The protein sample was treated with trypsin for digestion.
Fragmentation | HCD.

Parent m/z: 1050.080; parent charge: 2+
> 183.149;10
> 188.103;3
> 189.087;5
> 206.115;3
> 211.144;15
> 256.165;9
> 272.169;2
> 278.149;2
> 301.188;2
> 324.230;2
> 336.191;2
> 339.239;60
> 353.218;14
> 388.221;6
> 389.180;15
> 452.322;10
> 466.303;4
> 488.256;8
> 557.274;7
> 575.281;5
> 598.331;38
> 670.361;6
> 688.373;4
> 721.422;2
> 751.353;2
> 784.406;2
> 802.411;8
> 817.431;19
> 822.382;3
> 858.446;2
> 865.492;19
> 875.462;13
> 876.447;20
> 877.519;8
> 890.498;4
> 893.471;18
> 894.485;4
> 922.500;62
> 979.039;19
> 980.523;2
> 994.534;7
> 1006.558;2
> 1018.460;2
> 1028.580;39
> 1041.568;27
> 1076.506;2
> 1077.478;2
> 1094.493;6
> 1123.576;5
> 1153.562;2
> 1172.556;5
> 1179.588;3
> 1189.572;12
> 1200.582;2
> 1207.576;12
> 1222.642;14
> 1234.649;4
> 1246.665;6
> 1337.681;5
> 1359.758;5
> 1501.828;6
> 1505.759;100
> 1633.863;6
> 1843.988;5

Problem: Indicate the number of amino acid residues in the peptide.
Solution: 19 residues.

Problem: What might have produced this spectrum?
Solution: [+43.0058]-VLPIKPADVEEPAVPQTPR
Est. probability: 99%

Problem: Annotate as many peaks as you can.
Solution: 272.169 is y2 | 598.331 is y5 | 865.492 is y8 | 994.534 is y9 | 1123.576 is y10 | 1222.642 is y11 | 1337.681 is y12 | 1505.759 is y14 | 1633.863 is y15 | 817.431 is y15++ | 1843.988 is y17 | 922.500 is y17++ | 979.039 is y18++ | 256.165 is b2 | 353.218 is b3 | 466.303 is b4 | 877.519 is b8 | 1501.828 is b14 | 1041.568 is precursor-NH3++ | 183.149 is LP-CO internal | 211.144 is LP internal | 324.230 is LPI internal | 339.239 is PIK internal | 452.322 is LPIK internal

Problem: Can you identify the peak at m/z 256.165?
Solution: The signal at m/z 256.165 is annotated b2: the first 2 residues (VL), charge 1+.